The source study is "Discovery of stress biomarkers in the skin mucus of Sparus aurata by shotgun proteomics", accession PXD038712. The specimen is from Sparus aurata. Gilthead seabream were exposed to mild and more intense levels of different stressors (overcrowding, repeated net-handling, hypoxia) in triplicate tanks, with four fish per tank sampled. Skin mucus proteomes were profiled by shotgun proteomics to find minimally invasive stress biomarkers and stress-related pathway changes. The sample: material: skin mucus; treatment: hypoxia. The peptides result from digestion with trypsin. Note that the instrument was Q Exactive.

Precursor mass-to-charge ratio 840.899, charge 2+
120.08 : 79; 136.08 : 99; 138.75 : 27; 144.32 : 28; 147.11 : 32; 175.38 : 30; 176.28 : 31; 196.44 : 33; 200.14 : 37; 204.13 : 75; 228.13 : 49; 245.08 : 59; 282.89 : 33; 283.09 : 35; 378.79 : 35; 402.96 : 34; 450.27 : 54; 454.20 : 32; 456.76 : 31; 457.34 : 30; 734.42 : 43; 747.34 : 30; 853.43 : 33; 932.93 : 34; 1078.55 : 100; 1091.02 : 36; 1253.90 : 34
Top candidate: EDINMSQEANVFVGK
Match confidence: strong
PTMs: none
Share of listed intensity explained: 48%
Bond coverage: 6 of 14
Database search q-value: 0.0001
Protein: Phosphoacetylglucosamine mutase (PGM3, A0A671X0C9)
Species: Sparus aurata
Labelled peaks: y1 at 147.11, y2 at 204.13, y4 at 450.27, y7 at 734.42, y10 at 1078.55, b2 at 245.08, b4-H2O at 454.20, IN-CO internal at 200.14, IN internal at 228.13, F immonium at 120.08